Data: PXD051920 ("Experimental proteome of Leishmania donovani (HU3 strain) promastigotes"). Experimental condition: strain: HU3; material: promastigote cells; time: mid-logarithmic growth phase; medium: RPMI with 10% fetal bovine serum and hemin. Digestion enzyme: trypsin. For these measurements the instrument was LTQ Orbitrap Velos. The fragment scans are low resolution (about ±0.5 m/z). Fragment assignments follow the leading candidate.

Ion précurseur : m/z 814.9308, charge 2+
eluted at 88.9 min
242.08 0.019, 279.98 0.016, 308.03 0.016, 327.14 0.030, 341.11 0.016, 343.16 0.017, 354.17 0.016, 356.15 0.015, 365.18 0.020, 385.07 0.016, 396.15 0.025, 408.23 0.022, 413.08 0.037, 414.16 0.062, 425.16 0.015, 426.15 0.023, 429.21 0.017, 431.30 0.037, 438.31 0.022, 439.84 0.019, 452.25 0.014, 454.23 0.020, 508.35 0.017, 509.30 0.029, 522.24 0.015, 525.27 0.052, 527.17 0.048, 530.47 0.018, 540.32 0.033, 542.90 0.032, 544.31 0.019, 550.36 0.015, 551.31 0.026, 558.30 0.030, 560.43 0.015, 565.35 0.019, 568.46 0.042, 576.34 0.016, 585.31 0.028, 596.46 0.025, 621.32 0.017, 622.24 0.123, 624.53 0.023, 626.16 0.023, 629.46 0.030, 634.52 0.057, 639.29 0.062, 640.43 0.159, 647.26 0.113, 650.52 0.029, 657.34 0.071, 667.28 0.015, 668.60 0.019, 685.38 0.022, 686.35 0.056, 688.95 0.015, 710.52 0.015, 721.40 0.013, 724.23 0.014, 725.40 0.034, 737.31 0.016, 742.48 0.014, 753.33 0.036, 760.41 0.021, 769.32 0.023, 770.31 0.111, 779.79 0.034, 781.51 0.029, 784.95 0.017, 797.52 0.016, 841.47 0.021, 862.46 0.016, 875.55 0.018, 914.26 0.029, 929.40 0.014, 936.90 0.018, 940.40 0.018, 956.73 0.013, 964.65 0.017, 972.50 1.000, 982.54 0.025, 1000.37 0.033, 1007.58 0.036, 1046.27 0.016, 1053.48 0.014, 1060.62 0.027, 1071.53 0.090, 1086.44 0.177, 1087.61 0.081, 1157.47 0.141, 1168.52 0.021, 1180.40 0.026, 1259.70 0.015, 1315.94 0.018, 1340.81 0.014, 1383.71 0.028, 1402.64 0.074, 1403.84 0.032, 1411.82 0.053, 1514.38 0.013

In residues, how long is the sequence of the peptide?
Residue count: 16.

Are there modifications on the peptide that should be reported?
Negative.

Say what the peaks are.
y4 (431.30), y6 +TD (647.26), y7 +L (760.41), y8(2+) +D (438.31), y9 +P (972.50), y10 +N (1086.44), y11 +A (1157.47), y14 +SGT (1402.64), b7 (657.34), b10 +PDL (982.54), b14 (1411.82), y4-NH3 (414.16), b6-H2O (525.27), b7-H2O (639.29), b7-NH3 (640.43), a9 (841.47), a14 (1383.71), y10 iso1 (1087.61)

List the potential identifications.
LISGTANPDLTDNVAK (0.99)

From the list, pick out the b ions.
b7, b10 and b14.

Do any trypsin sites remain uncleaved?
None present.